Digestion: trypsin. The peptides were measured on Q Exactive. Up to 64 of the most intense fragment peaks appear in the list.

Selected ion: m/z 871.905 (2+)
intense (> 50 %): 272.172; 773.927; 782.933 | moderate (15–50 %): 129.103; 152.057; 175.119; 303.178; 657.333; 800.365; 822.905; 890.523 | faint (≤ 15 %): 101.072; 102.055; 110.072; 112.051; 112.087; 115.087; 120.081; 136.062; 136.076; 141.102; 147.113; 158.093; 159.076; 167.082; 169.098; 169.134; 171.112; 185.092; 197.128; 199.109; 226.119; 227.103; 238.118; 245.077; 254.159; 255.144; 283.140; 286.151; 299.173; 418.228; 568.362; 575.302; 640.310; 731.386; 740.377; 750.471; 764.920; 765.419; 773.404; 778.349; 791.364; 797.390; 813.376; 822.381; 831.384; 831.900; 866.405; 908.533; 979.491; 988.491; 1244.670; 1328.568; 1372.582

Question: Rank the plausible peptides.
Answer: LGQIRLS(ph)GT(ph)PQEQR
Confidence: high

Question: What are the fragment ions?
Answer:
175.119: y1
303.178: y2
657.333: y5
171.112: b2
299.173: b3
568.362: b5
158.093: y1-NH3
286.151: y2-NH3
640.310: y5-NH3
740.377: y6-H3PO4
797.390: y7-H3PO4
778.349: y12-NH3 2+
750.471: b7-H3PO4
988.491: b9-H3PO4
822.905: precursor-H3PO4 2+
101.072: imm. Q
102.055: imm. E
112.087: imm. R-NH3

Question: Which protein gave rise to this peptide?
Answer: Histone deacetylation protein Rxt3 (NCU08417, V5INS1), residues 1034 to 1047.

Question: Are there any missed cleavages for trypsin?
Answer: The number of missed sites is 1: after R5.

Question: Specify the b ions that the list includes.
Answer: b2, b3 and b5.